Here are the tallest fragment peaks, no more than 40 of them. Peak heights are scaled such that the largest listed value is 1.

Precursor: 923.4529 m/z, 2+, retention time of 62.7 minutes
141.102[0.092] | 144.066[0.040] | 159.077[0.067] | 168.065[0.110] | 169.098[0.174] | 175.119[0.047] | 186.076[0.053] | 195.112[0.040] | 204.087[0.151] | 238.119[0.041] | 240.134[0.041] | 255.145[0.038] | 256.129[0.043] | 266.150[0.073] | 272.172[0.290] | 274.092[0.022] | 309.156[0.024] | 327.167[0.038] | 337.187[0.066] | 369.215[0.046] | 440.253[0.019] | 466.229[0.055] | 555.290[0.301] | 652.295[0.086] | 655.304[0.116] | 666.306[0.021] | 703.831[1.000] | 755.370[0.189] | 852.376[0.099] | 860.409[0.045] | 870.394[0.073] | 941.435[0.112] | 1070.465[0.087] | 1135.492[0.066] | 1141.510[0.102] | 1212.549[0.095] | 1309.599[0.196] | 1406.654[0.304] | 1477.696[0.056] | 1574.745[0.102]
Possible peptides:
* SALPAPPAAEADAEPGEPR (confidence 99%)
Mods: none; Mass error: +0.4 ppm; Explained intensity: 84%; Bond coverage: 13 of 18; Protein's organism: Equus caballus; Order not shown by the fragments: S1-A2, L3-P4, A13-E14, P15-E17
Annotated peaks:
141.102[0.092] "int PA-CO" | 144.066[0.040] "?" | 159.077[0.067] "b2" | 168.065[0.110] "?" | 169.098[0.174] "int PA" | 175.119[0.047] "y1" | 186.076[0.053] "?" | 195.112[0.040] "int PP" | 204.087[0.151] "?" | 238.119[0.041] "?" | 240.134[0.041] "int PAA" | 255.145[0.038] "y2-NH3" | 256.129[0.043] "?" | 266.150[0.073] "int PAP" | 272.172[0.290] "y2" | 274.092[0.022] "?" | 309.156[0.024] "?" | 327.167[0.038] "?" | 337.187[0.066] "int APPA" | 369.215[0.046] "b4" | 440.253[0.019] "b5" | 466.229[0.055] "int PPAAE" | 555.290[0.301] "y5" | 652.295[0.086] "?" | 655.304[0.116] "y13²⁺" | 666.306[0.021] "?" | 703.831[1.000] "y14²⁺" | 755.370[0.189] "y7" | 852.376[0.099] "y8-H2O" | 860.409[0.045] "?" | 870.394[0.073] "y8" | 941.435[0.112] "y9" | 1070.465[0.087] "y10" | 1135.492[0.066] "?" | 1141.510[0.102] "y11" | 1212.549[0.095] "y12" | 1309.599[0.196] "y13" | 1406.654[0.304] "y14" | 1477.696[0.056] "y15" | 1574.745[0.102] "b17"

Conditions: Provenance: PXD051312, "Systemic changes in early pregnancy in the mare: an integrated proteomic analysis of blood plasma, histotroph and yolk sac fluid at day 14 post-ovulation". Source species: Equus caballus. The protein sample was treated with trypsin for digestion. Fragmentation was carried out by HCD.